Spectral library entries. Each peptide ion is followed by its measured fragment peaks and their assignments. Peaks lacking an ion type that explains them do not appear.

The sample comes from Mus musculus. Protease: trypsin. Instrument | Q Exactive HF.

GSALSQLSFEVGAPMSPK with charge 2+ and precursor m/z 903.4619
1. 130.086[200] (y1-NH3)
2. 147.112[221] (y1)
3. 198.087[423] (b3-H2O)
4. 216.098[333] (b3)
5. 244.165[342] (y2)
6. 301.187[139] (a4)
7. 311.170[153] (b4-H2O)
8. 329.181[217] (b4)
9. 331.197[268] (y3)
10. 559.290[1000] (y5)
11. 630.327[161] (y6)
12. 687.348[479] (y7)
13. 786.418[283] (y8)
14. 915.456[224] (y9)
15. 1062.527[247] (y10)
16. 1149.552[916] (y11)
17. 1262.641[292] (y12)
18. 1477.728[204] (y14)
19. 1478.742[213] (y14 M+1)
Estimated confidence: 99%

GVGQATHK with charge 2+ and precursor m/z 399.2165
1. 130.086[306] (y1-NH3)
2. 147.113[355] (y1)
3. 157.097[209] (b2)
4. 284.171[242] (y2)
5. 385.219[166] (y3)
6. 456.256[162] (y4)
7. 623.329[150] (y6-H2O)
8. 641.337[1000] (y6)
Estimated confidence: 99%

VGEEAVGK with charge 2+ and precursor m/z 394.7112
1. 130.086[188] (y1-NH3)
2. 147.113[302] (y1)
3. 157.097[145] (b2)
4. 204.134[370] (y2)
5. 303.202[215] (y3)
6. 316.114[114] (internal GEE)
7. 374.239[160] (y4)
8. 387.150[282] (internal GEEA)
9. 458.224[79] (a5)
10. 485.273[45] (y5-H2O)
11. 486.219[82] (b5)
12. 503.282[176] (y5)
13. 614.315[49] (y6-H2O)
14. 632.325[145] (y6)
15. 671.338[69] (y7-H2O)
16. 689.346[1000] (y7)
Estimated confidence: 99%